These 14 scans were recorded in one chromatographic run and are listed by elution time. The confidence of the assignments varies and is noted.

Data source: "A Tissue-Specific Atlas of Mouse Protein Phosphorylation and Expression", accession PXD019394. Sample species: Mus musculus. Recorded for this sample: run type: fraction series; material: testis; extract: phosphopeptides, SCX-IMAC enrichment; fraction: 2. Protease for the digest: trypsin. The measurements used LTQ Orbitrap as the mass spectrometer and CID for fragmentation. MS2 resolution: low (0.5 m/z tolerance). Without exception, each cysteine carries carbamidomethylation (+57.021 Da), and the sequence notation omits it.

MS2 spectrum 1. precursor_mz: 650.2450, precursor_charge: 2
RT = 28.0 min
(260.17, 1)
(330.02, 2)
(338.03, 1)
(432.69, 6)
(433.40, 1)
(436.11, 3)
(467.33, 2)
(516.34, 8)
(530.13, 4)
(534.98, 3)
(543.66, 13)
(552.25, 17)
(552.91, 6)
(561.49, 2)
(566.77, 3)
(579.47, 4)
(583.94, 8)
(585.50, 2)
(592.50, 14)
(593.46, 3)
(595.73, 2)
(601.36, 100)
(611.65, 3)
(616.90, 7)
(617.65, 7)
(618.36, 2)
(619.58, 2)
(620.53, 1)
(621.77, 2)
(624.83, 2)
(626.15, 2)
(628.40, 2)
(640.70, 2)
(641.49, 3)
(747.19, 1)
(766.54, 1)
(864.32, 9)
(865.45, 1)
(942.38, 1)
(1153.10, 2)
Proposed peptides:
* S[Phospho]TS[Phospho]PS[Phospho]PSRLK	65%
* S[Phospho]TS[Phospho]PSPS[Phospho]RLK	30%
The peaks do not settle the modification site.
Measured neutral mass: 1298.475 Da
Labelled peaks under the best match: 260.17 -> y2; 864.32 -> y7; 432.69 -> y7²⁺; 516.34 -> y8²⁺; 566.77 -> y9²⁺; 436.11 -> b3; 1153.10 -> b9; 467.33 -> y8-H3PO4²⁺; 338.03 -> b3-H3PO4; 601.36 -> precursor-H3PO4²⁺; 865.45 -> y7+i

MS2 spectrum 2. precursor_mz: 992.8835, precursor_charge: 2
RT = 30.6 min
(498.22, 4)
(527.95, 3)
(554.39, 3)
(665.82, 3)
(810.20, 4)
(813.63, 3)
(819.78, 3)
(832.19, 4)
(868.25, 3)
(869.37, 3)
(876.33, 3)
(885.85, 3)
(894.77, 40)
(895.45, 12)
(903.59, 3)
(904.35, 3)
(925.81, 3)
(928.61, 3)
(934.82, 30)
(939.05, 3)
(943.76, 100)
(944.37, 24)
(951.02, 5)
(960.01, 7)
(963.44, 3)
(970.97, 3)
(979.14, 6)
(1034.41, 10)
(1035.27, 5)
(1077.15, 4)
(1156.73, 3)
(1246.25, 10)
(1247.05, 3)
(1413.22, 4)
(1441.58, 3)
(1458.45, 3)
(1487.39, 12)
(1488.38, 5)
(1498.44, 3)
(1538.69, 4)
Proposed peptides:
* TEEVLS[Phospho]PDGS[Phospho]PSKS[Phospho]PSK	60%
* T[Phospho]EEVLSPDGS[Phospho]PSKS[Phospho]PSK	15%
* TEEVLS[Phospho]PDGS[Phospho]PSKSPS[Phospho]K	10%
The peaks do not settle the modification site.
Measured neutral mass: 1983.752 Da
Labelled peaks under the best match: 498.22 -> y4; 810.20 -> y7; 1034.41 -> y9; 1246.25 -> y11; 1413.22 -> y12; 951.02 -> b8; 1487.39 -> b13; 1077.15 -> b10-H3PO4; 943.76 -> precursor-H3PO4²⁺; 1035.27 -> y9+i; 1247.05 -> y11+i; 1488.38 -> b13+i

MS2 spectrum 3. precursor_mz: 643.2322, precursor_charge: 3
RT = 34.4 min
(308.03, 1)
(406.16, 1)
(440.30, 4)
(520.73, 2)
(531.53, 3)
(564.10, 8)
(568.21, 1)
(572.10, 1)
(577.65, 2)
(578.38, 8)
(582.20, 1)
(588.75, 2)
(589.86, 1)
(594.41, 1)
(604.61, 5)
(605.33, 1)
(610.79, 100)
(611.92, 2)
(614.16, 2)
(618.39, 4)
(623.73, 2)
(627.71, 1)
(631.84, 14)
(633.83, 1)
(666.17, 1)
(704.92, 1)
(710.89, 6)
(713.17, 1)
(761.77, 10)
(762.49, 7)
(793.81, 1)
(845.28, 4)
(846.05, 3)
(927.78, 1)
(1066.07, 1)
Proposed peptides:
* S[Phospho]AS[Phospho]PYPTHCLSS[Phospho]PQR	65%
* S[Phospho]AS[Phospho]PYPTHCLS[Phospho]SPQR	15%
The peaks do not settle the modification site.
Measured neutral mass: 1926.675 Da
Labelled peaks under the best match: 631.84 -> y10²⁺; 761.77 -> y12²⁺; 845.28 -> y13²⁺; 564.10 -> y13³⁺; 531.53 -> y13-H3PO4³⁺; 610.79 -> precursor-H3PO4³⁺

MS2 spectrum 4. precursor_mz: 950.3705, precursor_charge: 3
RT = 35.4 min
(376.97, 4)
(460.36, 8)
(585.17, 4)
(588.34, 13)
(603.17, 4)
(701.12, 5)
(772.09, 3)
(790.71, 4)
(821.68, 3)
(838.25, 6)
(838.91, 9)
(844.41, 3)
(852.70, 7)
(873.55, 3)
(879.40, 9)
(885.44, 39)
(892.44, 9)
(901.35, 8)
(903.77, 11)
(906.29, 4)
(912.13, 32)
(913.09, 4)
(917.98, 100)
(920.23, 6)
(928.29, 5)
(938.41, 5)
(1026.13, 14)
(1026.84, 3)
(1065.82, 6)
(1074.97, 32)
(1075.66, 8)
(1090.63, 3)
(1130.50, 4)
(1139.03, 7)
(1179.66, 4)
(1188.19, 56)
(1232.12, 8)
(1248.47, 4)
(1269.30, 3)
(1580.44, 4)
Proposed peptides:
* GYSS[Phospho]PEPDIQDSSGS[Phospho]EAQS[Phospho]VKPSTR	10%
* GYSS[Phospho]PEPDIQDS[Phospho]S[Phospho]GSEAQSVKPSTR	10%
* GYSS[Phospho]PEPDIQDS[Phospho]SGS[Phospho]EAQSVKPSTR	10%
* GYSS[Phospho]PEPDIQDSS[Phospho]GS[Phospho]EAQSVKPSTR	10%
The peaks do not settle the modification site.
Measured neutral mass: 2848.090 Da
Labelled peaks under the best match: 460.36 -> y4; 588.34 -> y5; 1580.44 -> y14; 790.71 -> y14²⁺; 912.13 -> y16²⁺; 1074.97 -> y19²⁺; 1188.19 -> y21²⁺; 701.12 -> b6; 1269.30 -> b11; 1065.82 -> y19-H2O²⁺; 1090.63 -> y20-H3PO4²⁺; 1130.50 -> y20-H2O²⁺; 1139.03 -> y21-H3PO4²⁺; 376.97 -> b4-H3PO4; 603.17 -> b6-H3PO4; 928.29 -> b9-H3PO4; 885.44 -> b17-H3PO4²⁺; 903.77 -> y16-NH3²⁺ or y16-H2O²⁺; 917.98 -> precursor-H3PO4³⁺

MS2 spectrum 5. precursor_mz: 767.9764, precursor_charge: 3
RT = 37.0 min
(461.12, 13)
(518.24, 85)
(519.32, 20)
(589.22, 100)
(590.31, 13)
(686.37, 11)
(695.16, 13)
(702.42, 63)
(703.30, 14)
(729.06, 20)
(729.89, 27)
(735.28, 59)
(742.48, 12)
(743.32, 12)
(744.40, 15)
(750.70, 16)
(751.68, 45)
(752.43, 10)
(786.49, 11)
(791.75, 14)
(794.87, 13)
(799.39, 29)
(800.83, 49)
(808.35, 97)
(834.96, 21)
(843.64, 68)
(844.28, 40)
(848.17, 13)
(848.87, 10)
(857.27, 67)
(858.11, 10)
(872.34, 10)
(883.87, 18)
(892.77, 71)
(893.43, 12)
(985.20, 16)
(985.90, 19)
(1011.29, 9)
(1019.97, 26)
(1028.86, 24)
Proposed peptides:
* S[Phospho]RTS[Phospho]VQT[Phospho]EDDQLIAGQSAR	35%
* S[Phospho]RT[Phospho]S[Phospho]VQTEDDQLIAGQSAR	20%
* SRT[Phospho]S[Phospho]VQT[Phospho]EDDQLIAGQSAR	20%
* S[Phospho]RT[Phospho]SVQT[Phospho]EDDQLIAGQSAR	15%
The peaks do not settle the modification site.
Measured neutral mass: 2300.907 Da
Labelled peaks under the best match: 461.12 -> y4; 518.24 -> y5; 589.22 -> y6; 702.42 -> y7; 742.48 -> y13²⁺; 744.40 -> b11²⁺; 800.83 -> b12²⁺; 857.27 -> b13²⁺; 892.77 -> b14²⁺; 1028.86 -> b17²⁺; 695.16 -> b11-H3PO4²⁺; 751.68 -> b12-H3PO4²⁺; 791.75 -> b12-H2O²⁺; 808.35 -> b13-H3PO4²⁺; 844.28 -> b14-H3PO4²⁺; 883.87 -> b14-H2O²⁺; 872.34 -> b15-H3PO4²⁺; 1019.97 -> b17-H2O²⁺; 735.28 -> precursor-H3PO4³⁺; 519.32 -> y5+i; 590.31 -> y6+i; 703.30 -> y7+i

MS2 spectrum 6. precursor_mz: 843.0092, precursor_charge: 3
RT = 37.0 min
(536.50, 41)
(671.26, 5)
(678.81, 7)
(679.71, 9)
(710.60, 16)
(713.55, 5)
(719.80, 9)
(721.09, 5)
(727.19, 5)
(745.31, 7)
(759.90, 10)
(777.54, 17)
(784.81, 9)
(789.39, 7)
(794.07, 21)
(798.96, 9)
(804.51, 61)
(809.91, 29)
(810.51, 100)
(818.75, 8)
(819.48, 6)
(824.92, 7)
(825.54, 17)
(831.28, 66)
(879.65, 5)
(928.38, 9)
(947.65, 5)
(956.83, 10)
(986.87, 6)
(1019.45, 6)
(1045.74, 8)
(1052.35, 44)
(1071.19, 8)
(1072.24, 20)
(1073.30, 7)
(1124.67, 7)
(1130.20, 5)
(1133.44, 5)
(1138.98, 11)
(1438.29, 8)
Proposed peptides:
* YSPTS[Phospho]PKYS[Phospho]PTSPTYS[Phospho]PTTPK	35%
* YS[Phospho]PTSPKYS[Phospho]PTSPTYS[Phospho]PTTPK	15%
* YSPT[Phospho]SPKYS[Phospho]PTSPTYS[Phospho]PTTPK	5%
The peaks do not settle the modification site.
Measured neutral mass: 2526.006 Da
Labelled peaks under the best match: 710.60 -> y6; 1071.19 -> y9; 536.50 -> y9²⁺; 678.81 -> y12²⁺; 956.83 -> y16²⁺; 1138.98 -> y19²⁺; 759.90 -> y19³⁺; 777.54 -> b13²⁺; 1130.20 -> y19-H2O²⁺; 679.71 -> b12-H3PO4²⁺; 719.80 -> b12-H2O²⁺; 818.75 -> b14-H2O²⁺; 810.51 -> precursor-H3PO4³⁺

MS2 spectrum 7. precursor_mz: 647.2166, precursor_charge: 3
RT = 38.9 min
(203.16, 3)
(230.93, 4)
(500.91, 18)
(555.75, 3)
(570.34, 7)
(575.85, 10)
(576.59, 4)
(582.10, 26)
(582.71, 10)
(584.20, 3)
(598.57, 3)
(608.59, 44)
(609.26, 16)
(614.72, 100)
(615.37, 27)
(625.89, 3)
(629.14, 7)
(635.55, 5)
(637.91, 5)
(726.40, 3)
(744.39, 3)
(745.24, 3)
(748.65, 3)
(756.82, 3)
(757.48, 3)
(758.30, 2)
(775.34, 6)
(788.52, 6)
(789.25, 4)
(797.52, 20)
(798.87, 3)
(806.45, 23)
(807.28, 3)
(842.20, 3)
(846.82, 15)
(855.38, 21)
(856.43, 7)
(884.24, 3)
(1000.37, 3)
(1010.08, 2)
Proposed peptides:
* TECGS[Phospho]TGS[Phospho]PASS[Phospho]FHFK	50%
* TECGST[Phospho]GS[Phospho]PASS[Phospho]FHFK	15%
* TECGS[Phospho]TGS[Phospho]PAS[Phospho]SFHFK	10%
The peaks do not settle the modification site.
Measured neutral mass: 1938.628 Da
Labelled peaks under the best match: 1000.37 -> y8; 500.91 -> y8²⁺; 584.20 -> y9²⁺; 855.38 -> y14²⁺; 230.93 -> b2; 726.40 -> y13-H3PO4²⁺; 806.45 -> y14-H3PO4²⁺; 842.20 -> b8-H3PO4; 1010.08 -> b10-H3PO4; 614.72 -> precursor-H3PO4³⁺

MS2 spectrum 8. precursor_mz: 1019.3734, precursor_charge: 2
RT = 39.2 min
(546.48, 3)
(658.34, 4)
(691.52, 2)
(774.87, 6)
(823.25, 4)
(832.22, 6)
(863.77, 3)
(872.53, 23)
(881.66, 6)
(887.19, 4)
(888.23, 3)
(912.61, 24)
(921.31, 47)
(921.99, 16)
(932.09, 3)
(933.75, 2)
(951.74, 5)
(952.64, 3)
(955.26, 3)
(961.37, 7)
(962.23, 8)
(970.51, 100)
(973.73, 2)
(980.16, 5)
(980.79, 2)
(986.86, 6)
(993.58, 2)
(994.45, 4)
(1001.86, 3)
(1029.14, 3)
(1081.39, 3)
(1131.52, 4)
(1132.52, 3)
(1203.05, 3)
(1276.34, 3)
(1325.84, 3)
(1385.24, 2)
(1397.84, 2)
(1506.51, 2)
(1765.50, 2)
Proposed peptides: no confident match
Measured neutral mass: 2036.732 Da

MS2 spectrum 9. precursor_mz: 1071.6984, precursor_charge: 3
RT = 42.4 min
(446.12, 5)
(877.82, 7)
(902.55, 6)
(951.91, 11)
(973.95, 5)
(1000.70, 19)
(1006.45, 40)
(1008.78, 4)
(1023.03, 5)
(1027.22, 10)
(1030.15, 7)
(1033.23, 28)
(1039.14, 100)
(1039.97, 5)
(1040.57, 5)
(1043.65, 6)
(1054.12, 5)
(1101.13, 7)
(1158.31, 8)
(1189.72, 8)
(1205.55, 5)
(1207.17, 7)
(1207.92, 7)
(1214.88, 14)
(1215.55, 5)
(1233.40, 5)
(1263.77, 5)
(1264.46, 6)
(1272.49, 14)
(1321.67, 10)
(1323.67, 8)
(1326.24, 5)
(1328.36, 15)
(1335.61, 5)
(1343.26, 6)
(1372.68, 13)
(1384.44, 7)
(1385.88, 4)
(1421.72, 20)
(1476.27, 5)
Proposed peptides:
* DGAQAEDLDDS[Phospho]DFSEDSFS[Phospho]HGS[Phospho]SQPAMK	10%
* DGAQAEDLDDS[Phospho]DFS[Phospho]EDS[Phospho]FSHGSSQPAMK	10%
* DGAQAEDLDDS[Phospho]DFSEDSFSHGS[Phospho]S[Phospho]QPAMK	5%
* DGAQAEDLDDS[Phospho]DFSEDSFS[Phospho]HGSS[Phospho]QPAMK	5%
The peaks do not settle the modification site.
Measured neutral mass: 3212.073 Da
Labelled peaks under the best match: 446.12 -> y4; 877.82 -> y15²⁺; 1321.67 -> y22²⁺; 1385.88 -> y23²⁺; 1421.72 -> y24²⁺; 902.55 -> y16-H3PO4²⁺; 1043.65 -> y18-H3PO4²⁺; 1101.13 -> y19-H3PO4²⁺; 1158.31 -> y20-H3PO4²⁺; 1214.88 -> y21-H3PO4²⁺; 1272.49 -> y22-H3PO4²⁺; 1372.68 -> y24-H3PO4²⁺; 1335.61 -> b24-H3PO4²⁺; 1000.70 -> y17-NH3²⁺ or y27-H3PO4³⁺; 1039.14 -> precursor-H3PO4³⁺

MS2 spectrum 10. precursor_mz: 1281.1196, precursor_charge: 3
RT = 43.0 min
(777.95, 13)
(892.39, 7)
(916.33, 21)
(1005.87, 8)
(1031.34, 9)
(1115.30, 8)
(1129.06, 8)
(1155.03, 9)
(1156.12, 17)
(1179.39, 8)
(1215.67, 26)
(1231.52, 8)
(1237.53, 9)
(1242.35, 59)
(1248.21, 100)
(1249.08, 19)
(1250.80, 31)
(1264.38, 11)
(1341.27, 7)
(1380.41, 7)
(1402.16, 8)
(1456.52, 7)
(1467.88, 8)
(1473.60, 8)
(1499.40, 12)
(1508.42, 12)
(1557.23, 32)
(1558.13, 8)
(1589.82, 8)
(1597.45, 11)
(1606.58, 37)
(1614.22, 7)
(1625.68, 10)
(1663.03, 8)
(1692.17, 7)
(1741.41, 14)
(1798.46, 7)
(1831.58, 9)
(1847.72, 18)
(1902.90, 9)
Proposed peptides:
* MAGQEIPEEGREVEEFS[Phospho]EEEDADDS[Phospho]DDS[Phospho]EAEK	80%
Measured neutral mass: 3840.337 Da
Labelled peaks: 1155.03 -> y9; 1341.27 -> y11; 1456.52 -> y12; 1005.87 -> y16²⁺; 1606.58 -> y26²⁺; 1663.03 -> y27²⁺; 1831.58 -> b16; 916.33 -> b16²⁺; 1129.06 -> b19²⁺; 1250.80 -> b21²⁺; 1380.41 -> y23-H3PO4²⁺; 1597.45 -> y26-H2O²⁺; 1614.22 -> y27-H3PO4²⁺; 1237.53 -> b22-H3PO4²⁺ or y31³⁺; 1242.35 -> b21-H2O²⁺ or b21-NH3²⁺; 1248.21 -> precursor-H3PO4³⁺

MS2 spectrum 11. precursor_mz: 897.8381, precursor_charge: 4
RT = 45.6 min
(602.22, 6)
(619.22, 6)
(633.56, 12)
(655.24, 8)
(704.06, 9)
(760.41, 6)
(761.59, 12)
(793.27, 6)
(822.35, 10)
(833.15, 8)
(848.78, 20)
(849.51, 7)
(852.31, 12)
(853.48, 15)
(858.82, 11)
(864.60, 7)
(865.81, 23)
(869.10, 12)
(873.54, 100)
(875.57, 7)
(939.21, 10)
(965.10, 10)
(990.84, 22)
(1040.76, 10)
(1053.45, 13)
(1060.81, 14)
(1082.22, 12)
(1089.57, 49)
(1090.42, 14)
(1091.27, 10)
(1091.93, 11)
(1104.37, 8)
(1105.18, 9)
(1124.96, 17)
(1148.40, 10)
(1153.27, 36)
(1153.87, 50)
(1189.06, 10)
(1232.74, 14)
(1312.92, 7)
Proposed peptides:
* SCSGEVTMLCSAGAGDKPEEDPVS[Phospho]S[Phospho]EES[Phospho]TGFK	40%
* SCSGEVTMLCSAGAGDKPEEDPVS[Phospho]S[Phospho]EEST[Phospho]GFK	20%
* SCSGEVTMLCSAGAGDKPEEDPVS[Phospho]SEES[Phospho]T[Phospho]GFK	10%
* SCSGEVTMLCSAGAGDKPEEDPVSS[Phospho]EES[Phospho]T[Phospho]GFK	10%
The peaks do not settle the modification site.
Measured neutral mass: 3587.323 Da
Labelled peaks under the best match: 619.22 -> y5; 761.59 -> y12²⁺; 939.21 -> y15²⁺; 1060.81 -> y17²⁺; 1089.57 -> y18²⁺; 1153.87 -> y20²⁺; 1232.74 -> y22²⁺; 1312.92 -> y23²⁺; 965.10 -> b9; 1104.37 -> y20-H3PO4²⁺; 760.41 -> y21-H3PO4³⁺; 1082.22 -> b21-H2O²⁺; 704.06 -> y11²⁺ or b7-NH3; 1124.96 -> y19²⁺ or b10; 1189.06 -> y21²⁺ or b23²⁺; 873.54 -> precursor-H3PO4⁴⁺

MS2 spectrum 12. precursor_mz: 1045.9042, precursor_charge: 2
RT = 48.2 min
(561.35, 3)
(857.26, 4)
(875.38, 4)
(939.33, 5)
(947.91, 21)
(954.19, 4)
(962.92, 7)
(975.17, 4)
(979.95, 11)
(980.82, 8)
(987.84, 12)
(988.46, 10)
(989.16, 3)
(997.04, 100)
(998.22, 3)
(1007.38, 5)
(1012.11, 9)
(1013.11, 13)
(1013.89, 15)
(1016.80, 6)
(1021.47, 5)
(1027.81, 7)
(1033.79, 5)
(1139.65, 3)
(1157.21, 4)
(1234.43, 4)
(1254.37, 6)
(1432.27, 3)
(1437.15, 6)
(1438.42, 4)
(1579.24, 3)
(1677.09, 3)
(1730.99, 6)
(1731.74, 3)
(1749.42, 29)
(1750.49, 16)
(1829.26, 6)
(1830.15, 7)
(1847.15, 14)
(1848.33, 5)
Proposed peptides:
* IVETINS[Phospho]DS[Phospho]DS[Phospho]EFGIPK	45%
* IVET[Phospho]INSDS[Phospho]DS[Phospho]EFGIPK	35%
* IVET[Phospho]INS[Phospho]DSDS[Phospho]EFGIPK	5%
The peaks do not settle the modification site.
Measured neutral mass: 2089.794 Da
Labelled peaks under the best match: 857.26 -> y7; 1254.37 -> y10; 1749.42 -> y14; 875.38 -> y14²⁺; 989.16 -> y16²⁺; 1234.43 -> b10; 954.19 -> y8-H2O; 1021.47 -> b9-H3PO4; 1432.27 -> b12-H3PO4; 1579.24 -> b13-H3PO4; 997.04 -> precursor-H3PO4²⁺; 1750.49 -> y14+i

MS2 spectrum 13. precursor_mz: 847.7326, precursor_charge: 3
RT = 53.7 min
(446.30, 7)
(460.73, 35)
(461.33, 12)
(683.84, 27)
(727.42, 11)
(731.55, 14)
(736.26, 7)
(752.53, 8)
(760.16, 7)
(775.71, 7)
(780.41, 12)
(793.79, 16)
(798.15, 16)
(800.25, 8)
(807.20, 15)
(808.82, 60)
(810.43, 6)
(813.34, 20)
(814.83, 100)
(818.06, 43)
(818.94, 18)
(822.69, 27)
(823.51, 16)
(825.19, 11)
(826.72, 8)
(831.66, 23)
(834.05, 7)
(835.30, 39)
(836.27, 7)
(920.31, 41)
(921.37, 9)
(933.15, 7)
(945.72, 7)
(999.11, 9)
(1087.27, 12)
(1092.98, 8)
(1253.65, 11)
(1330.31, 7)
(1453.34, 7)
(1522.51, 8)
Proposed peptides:
* TPSPLALEDTVELSS[Phospho]PPLS[Phospho]PTTK via the M+1 peak	65%
* TPS[Phospho]PLALEDTVELSSPPLS[Phospho]PTTK via the M+1 peak	5%
* TPSPLALEDTVELS[Phospho]SPPLS[Phospho]PTTK via the M+1 peak	5%
* T[Phospho]PSPLALEDTVELSSPPLS[Phospho]PTTK via the M+1 peak	5%
The peaks do not settle the modification site.
Measured neutral mass: 2540.176 Da (M+1 peak)
Labelled peaks under the best match: 446.30 -> y4; 920.31 -> y8; 460.73 -> y8²⁺; 1087.27 -> y9; 808.82 -> y14²⁺; 1253.65 -> b12; 683.84 -> b13²⁺; 727.42 -> b14²⁺; 760.16 -> y14-H3PO4²⁺; 810.43 -> b16-H3PO4²⁺; 999.11 -> b19-H3PO4²⁺; 814.83 -> precursor-H3PO4³⁺; 921.37 -> y8+i

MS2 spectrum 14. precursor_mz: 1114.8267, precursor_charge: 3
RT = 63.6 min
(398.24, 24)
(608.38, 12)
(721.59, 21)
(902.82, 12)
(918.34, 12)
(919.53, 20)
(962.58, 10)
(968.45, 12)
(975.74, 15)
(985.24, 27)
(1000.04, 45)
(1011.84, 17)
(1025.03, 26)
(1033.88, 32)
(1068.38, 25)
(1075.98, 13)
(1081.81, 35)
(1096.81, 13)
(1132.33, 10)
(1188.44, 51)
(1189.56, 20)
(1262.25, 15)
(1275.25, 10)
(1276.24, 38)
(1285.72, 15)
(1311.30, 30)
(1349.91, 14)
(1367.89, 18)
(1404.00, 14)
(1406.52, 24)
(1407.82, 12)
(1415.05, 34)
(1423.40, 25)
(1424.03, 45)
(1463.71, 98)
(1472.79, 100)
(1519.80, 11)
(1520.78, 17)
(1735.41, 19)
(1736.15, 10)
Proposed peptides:
* LDS[Phospho]ETES[Phospho]DHDDAFLSIMSPEIQLPLPPGK via the M+1 peak	35%
* LDS[Phospho]ET[Phospho]ESDHDDAFLSIMSPEIQLPLPPGK via the M+1 peak	15%
* LDSET[Phospho]ES[Phospho]DHDDAFLSIMSPEIQLPLPPGK via the M+1 peak	15%
* LDS[Phospho]ETESDHDDAFLS[Phospho]IMSPEIQLPLPPGK via the M+1 peak	10%
The peaks do not settle the modification site.
Measured neutral mass: 3341.458 Da (M+1 peak)
Labelled peaks under the best match: 398.24 -> y4; 608.38 -> y6; 962.58 -> y9; 1188.44 -> y11; 1406.52 -> y13; 1519.80 -> y14; 1404.00 -> b11; 1735.41 -> b14; 968.45 -> b16²⁺; 1033.88 -> b17²⁺; 1311.30 -> b22²⁺; 1367.89 -> b23²⁺; 1472.79 -> b25²⁺; 902.82 -> b15-H2O²⁺; 919.53 -> b16-H3PO4²⁺; 985.24 -> b17-H3PO4²⁺; 1025.03 -> b17-H2O²⁺; 1068.38 -> b18-H2O²⁺; 1262.25 -> b22-H3PO4²⁺; 1424.03 -> b25-H3PO4²⁺; 1463.71 -> b25-H2O²⁺; 1520.78 -> b27-H3PO4²⁺ or b26²⁺; 1081.81 -> precursor-H3PO4³⁺; 1189.56 -> y11+i